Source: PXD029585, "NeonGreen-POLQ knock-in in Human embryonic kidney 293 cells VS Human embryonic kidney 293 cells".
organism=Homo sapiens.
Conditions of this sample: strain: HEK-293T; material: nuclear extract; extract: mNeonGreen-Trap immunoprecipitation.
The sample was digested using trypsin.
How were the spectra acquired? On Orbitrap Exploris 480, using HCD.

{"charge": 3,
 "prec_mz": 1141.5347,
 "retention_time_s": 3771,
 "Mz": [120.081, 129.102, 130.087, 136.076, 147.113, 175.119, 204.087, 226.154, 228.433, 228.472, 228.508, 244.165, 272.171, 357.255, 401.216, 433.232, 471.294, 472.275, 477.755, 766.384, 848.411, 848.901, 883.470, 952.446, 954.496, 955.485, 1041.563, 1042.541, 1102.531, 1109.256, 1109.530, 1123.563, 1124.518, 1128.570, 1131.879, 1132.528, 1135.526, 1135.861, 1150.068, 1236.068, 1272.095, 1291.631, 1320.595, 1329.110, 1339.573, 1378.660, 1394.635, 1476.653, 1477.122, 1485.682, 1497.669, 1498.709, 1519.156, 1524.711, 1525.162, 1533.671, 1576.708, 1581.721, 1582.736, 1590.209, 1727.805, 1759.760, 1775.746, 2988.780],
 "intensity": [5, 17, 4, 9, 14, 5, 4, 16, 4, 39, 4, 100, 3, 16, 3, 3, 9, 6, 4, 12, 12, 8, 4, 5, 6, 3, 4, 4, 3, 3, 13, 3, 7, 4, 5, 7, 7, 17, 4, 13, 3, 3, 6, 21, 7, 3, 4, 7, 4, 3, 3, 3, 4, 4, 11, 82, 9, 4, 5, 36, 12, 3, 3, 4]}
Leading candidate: RLSPPSSSAASSYSFSDLNSTRGDADMYDLPK
ID confidence: good
Mods: none
Calculated monoisotopic mass: 3421.5732 Da
Precursor error: +2.6 ppm
Intensity explained: 72%
Cleavages seen: 15 of 31
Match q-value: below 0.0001
Source protein: Emerin (EMD, P50402)
Residues: 47-78
Neutral mass: 3421.582 Da
Annotated peaks: [(120.081, "imm(F)"), (129.102, "y1-H2O"), (130.087, "y1-NH3"), (136.076, "imm(Y)"), (147.113, "y1"), (226.154, "y2-H2O"), (244.165, "y2"), (357.255, "y3"), (433.232, "b9-H2O²⁺"), (472.275, "y4"), (477.755, "b10²⁺"), (766.384, "y6"), (848.411, "y15²⁺"), (883.470, "b9"), (952.446, "y8"), (954.496, "b10"), (1128.570, "b12"), (1135.526, "prec-H2O³⁺"), (1135.861, "prec-NH3³⁺"), (1150.068, "b22²⁺"), (1236.068, "b24²⁺"), (1291.631, "b13"), (1320.595, "b26-NH3²⁺"), (1329.110, "b26²⁺"), (1378.660, "b14"), (1394.635, "b27²⁺"), (1476.653, "y28-NH3²⁺"), (1525.162, "b29-NH3²⁺"), (1533.671, "b29²⁺"), (1581.721, "b30-NH3²⁺"), (1582.736, "y14"), (1590.209, "b30²⁺"), (1727.805, "b17")]